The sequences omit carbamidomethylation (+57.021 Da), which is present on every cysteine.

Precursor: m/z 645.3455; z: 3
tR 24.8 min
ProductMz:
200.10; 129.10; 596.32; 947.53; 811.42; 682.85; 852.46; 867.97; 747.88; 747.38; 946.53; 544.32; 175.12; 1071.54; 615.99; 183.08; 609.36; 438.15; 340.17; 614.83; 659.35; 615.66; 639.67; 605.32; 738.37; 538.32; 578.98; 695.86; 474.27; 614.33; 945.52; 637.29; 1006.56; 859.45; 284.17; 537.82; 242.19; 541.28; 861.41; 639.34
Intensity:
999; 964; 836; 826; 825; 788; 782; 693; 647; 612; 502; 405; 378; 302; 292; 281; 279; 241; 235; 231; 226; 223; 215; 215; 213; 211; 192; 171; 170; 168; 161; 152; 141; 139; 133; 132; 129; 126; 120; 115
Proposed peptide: AQLKEHRPISDDVAAQR
Match confidence: high, 99%
Modified residues: none | Error: +0.9 ppm | Matched intensity: 57% | Cleavages seen: 10 of 16 | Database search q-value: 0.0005
Identified fragments: [(175.12, "y1"), (544.32, "y5"), (659.35, "y6"), (861.41, "y8"), (1071.54, "y10"), (614.33, "y11^2"), (682.85, "y12^2"), (747.38, "y13^2"), (811.42, "y14^2"), (541.28, "y14^3"), (867.97, "y15^2"), (578.98, "y15^3"), (200.10, "b2"), (695.86, "b12^2"), (605.32, "y11-18^2"), (738.37, "y13-18^2"), (859.45, "y15-17^2"), (183.08, "b2-17"), (639.34, "precursor-18^3"), (639.67, "precursor-17^3"), (242.19, "int. LK"), (614.83, "y11^2 M+1"), (747.88, "y13^2 M+1")]

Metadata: Proteins were subjected to digestion with trypsin. Acquired on Orbitrap Fusion.